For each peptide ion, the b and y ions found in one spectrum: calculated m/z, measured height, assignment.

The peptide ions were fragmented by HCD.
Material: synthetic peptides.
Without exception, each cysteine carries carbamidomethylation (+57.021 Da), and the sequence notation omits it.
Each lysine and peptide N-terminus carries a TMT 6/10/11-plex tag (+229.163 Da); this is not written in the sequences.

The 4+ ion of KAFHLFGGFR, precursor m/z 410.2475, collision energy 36
[175.119, 0.16] [y1] [294.218, 0.08] [b1 2+] [314.869, 0.03] [b4 3+] [322.187, 0.02] [y2] [329.736, 0.41] [b2 2+] [379.209, 0.04] [y3] [403.270, 1.00] [b3 2+] [436.230, 0.53] [y4] [471.800, 0.59] [b4 2+] [528.342, 0.02] [b5 2+]
[583.299, 0.66] [y5] [587.428, 0.04] [b1] [658.465, 0.06] [b2] [696.383, 0.11] [y6] [805.534, 0.10] [b3] [833.442, 0.01] [y7]

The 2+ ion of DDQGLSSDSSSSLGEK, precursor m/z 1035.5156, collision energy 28
[345.197, 0.32] [b1] [376.276, 0.49] [y1] [460.224, 1.00] [b2] [505.318, 0.09] [y2] [562.340, 0.35] [y3] [588.283, 0.23] [b3] [645.304, 0.11] [b4] [675.424, 0.14] [y4] [758.388, 0.33] [b5] [762.456, 0.11] [y5]
[845.420, 0.16] [b6] [849.488, 0.11] [y6] [863.421, 0.05] [y15 2+] [932.452, 0.08] [b7] [936.520, 0.08] [y7] [1023.552, 0.95] [y8] [1047.479, 0.97] [b8] [1134.511, 0.05] [b9] [1138.579, 0.08] [y9] [1221.543, 0.06] [b10]
[1225.611, 0.10] [y10] [1308.575, 0.06] [b11] [1312.643, 0.25] [y11] [1395.607, 0.05] [b12] [1482.749, 0.14] [y13] [1508.691, 0.10] [b13] [1610.807, 0.21] [y14] [1694.755, 0.09] [b15] [1725.834, 0.05] [y15]

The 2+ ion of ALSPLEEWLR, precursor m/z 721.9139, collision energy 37
[175.119, 0.85] [y1] [288.203, 0.10] [y2] [301.207, 0.83] [b1] [414.291, 0.61] [b2] [471.756, 0.01] [y7 2+] [474.282, 0.51] [y3] [501.323, 0.75] [b3] [603.325, 0.42] [y4] [711.460, 0.37] [b5] [732.367, 0.07] [y5]
[840.503, 0.57] [b6] [845.452, 0.06] [y6] [942.504, 0.57] [y7] [969.545, 1.00] [b7] [1029.536, 0.51] [y8] [1142.620, 0.50] [y9] [1155.625, 0.21] [b8] [1268.709, 0.19] [b9]

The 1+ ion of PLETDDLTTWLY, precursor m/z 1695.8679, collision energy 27
[569.350, 0.28] [b3] [785.424, 0.52] [b5] [900.451, 1.00] [b6] [1013.535, 0.62] [b7] [1114.583, 0.63] [b8] [1215.631, 0.61] [b9] [1401.710, 0.44] [b10] [1514.794, 0.47] [b11]

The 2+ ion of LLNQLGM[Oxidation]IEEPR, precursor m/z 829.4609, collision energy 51
[175.119, 0.58] [y1] [272.172, 1.00] [y2] [343.254, 0.63] [b1] [401.214, 0.04] [y3] [456.338, 0.28] [b2] [530.257, 0.02] [y4] [570.381, 0.28] [b3] [643.341, 0.03] [y5] [698.440, 0.23] [b4] [811.524, 0.05] [b5]
[868.545, 0.09] [b6]

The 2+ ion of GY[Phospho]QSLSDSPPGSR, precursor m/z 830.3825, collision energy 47
[175.119, 0.45] [y1] [262.151, 0.09] [y2] [287.192, 0.35] [b1] [319.172, 0.06] [y3] [416.225, 0.23] [y4] [513.278, 0.56] [y5] [530.221, 0.28] [b2] [600.310, 1.00] [y6] [658.280, 0.23] [b3] [715.337, 0.04] [y7]
[745.312, 0.16] [b4] [802.369, 0.04] [y8] [858.396, 0.05] [b5] [915.453, 0.03] [y9] [945.428, 0.02] [b6] [1002.485, 0.03] [y10] [1060.455, 0.12] [b7]

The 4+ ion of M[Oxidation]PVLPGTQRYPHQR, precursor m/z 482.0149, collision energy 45
[175.119, 0.19] [y1] [286.156, 0.05] [y6 3+] [303.178, 0.05] [y2] [377.206, 1.00] [b1] [440.236, 0.04] [y3] [474.258, 0.04] [b2] [492.760, 0.01] [y7 2+] [537.289, 0.19] [y4] [543.284, 0.02] [y8 2+] [571.794, 0.09] [y9 2+]
[573.327, 0.11] [b3] [620.321, 0.16] [y10 2+] [676.863, 0.02] [y11 2+] [700.353, 0.10] [y5]

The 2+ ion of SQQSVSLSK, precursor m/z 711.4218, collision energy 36
[317.202, 0.42] [b1] [376.276, 0.51] [y1] [445.261, 0.47] [b2] [463.308, 0.73] [y2] [573.319, 0.49] [b3] [576.392, 0.30] [y3] [660.351, 0.72] [b4] [663.424, 1.00] [y4] [759.420, 0.65] [b5] [762.492, 0.33] [y5]
[846.452, 0.65] [b6] [849.524, 0.69] [y6] [959.536, 0.42] [b7] [977.583, 0.42] [y7] [1046.568, 0.33] [b8] [1105.641, 0.25] [y8]

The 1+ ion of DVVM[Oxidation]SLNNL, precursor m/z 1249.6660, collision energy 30
[246.145, 0.01] [y2] [345.197, 0.29] [b1] [360.188, 0.03] [y3] [444.266, 0.50] [b2] [543.334, 1.00] [b3] [560.304, 0.01] [y5] [690.369, 0.44] [b4] [707.339, 0.03] [y6] [777.401, 0.39] [b5] [806.408, 0.03] [y7]
[890.485, 0.38] [b6] [1004.528, 0.33] [b7] [1118.571, 0.32] [b8]